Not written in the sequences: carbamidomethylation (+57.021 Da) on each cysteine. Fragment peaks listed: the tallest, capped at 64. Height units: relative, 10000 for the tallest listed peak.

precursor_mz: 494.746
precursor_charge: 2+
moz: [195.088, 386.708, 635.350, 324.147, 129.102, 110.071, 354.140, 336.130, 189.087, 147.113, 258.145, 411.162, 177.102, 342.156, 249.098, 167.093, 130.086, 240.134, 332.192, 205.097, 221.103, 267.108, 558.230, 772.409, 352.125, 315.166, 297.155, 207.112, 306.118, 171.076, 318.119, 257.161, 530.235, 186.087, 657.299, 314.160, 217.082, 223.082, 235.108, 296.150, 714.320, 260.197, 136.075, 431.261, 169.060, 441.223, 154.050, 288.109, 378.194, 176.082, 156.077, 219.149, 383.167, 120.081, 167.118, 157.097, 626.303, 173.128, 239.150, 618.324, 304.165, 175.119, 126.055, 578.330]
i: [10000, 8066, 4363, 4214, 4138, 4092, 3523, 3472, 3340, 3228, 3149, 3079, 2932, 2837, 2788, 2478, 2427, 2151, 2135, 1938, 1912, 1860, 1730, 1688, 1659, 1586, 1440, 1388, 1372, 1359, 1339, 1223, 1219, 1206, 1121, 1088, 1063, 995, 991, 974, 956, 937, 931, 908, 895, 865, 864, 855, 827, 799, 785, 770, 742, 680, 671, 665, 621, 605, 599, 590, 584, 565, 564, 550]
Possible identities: {"SEHGFVGQK": 0.99}
Molecular formula: C43H65N13O14
Intensity explained: 74%
Backbone bonds with an ion: 7 of 8
Neutral mass: 987.477 Da
Residues the ladder does not order: S1-E2
Explained peaks: int(HG) = 195.088, y7++ = 386.708, y6 = 635.350, y1-H2O = 129.102, imm H = 110.071, b3 = 354.140, b3-H2O = 336.130, a2 = 189.087, y1 = 147.113, y2-NH3 = 258.145, b4 = 411.162, int(GF-CO) = 177.102, int(HGF) = 342.156, int(EH-H2O) = 249.098, int(HG-CO) = 167.093, y1-NH3 = 130.086, y3 = 332.192, int(GF) = 205.097, int(EH) = 267.108, b5 = 558.230, y7 = 772.409, y3-NH3 = 315.166, y2-H2O = 257.161, a5 = 530.235, int(GQ) = 186.087, b6 = 657.299, b2 = 217.082, b7 = 714.320, y4 = 431.261, int(HGFV) = 441.223, y7-NH3++ = 378.194, a4 = 383.167, imm F = 120.081, int(VG) = 157.097, y6-NH3 = 618.324, int(GFV) = 304.165, y5 = 578.330

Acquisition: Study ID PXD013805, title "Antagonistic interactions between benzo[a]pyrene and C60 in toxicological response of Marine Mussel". Species of origin: Mytilus galloprovincialis. Marine mussels were exposed for 3 days to benzo[a]pyrene, fullerene (nC60) or mixtures of benzo[a]pyrene with 1 mg/L nC60, against a DMSO vehicle control, to study the interaction of the two contaminants. Label-free shotgun proteomics of digestive gland tissue (3 pooled mussels per replicate) was used alongside DNA damage biomarkers and chemical uptake measurements. Recorded for this sample: material: digestive gland. Protease: trypsin. These spectra were measured on LTQ Orbitrap Velos.